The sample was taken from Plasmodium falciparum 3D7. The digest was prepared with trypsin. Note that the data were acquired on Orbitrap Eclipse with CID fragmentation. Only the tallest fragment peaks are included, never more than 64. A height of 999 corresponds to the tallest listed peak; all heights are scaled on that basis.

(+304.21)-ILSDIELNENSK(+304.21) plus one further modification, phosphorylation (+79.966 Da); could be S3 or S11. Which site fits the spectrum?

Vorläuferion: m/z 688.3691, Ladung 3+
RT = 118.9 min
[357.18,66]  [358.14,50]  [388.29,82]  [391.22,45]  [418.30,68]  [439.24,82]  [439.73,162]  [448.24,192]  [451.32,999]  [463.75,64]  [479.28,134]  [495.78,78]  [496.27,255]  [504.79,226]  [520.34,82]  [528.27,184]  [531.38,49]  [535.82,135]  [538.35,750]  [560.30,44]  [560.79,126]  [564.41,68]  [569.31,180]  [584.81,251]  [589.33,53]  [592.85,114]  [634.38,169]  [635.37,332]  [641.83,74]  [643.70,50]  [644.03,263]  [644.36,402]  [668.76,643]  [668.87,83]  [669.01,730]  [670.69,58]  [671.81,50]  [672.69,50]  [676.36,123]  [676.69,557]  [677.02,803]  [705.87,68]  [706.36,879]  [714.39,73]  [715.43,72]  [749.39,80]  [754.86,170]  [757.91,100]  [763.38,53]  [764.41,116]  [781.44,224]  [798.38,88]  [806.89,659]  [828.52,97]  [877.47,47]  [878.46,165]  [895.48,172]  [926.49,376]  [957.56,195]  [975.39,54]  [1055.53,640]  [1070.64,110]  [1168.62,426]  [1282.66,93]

The peptide is (+304.21)-ILS(+79.97)DIELNENSK(+304.21); the site is S3. The assignment to S3 agrees with y2 at 538.35, b6 at 1055.53 and b7 at 1168.62, while the assignment to S11 does not.

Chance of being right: 99%
Explained peaks: internal ELN = 357.18; internal NEN = 358.14; y4^2+ = 391.22; b1 = 418.30; y5-18^2+ = 439.24; y5-17^2+ = 439.73; y5^2+ = 448.24; y1 = 451.32; y6-18^2+ = 495.78; y6-17^2+ = 496.27; y6^2+ = 504.79; y2-18 = 520.34; b2 = 531.38; y2 = 538.35; y7-18^2+ = 560.30; y7-17^2+ = 560.79; y7^2+ = 569.31; y3-18 = 634.38; y3-17 = 635.37; b4-98 = 715.43; y4-17 = 764.41; y4 = 781.44; b5-98 = 828.52; y5-18 = 877.47; y5-17 = 878.46; y5 = 895.48; b5 = 926.49; b6-98 = 957.56; b6 = 1055.53; b7-98 = 1070.64; b7 = 1168.62; b8 = 1282.66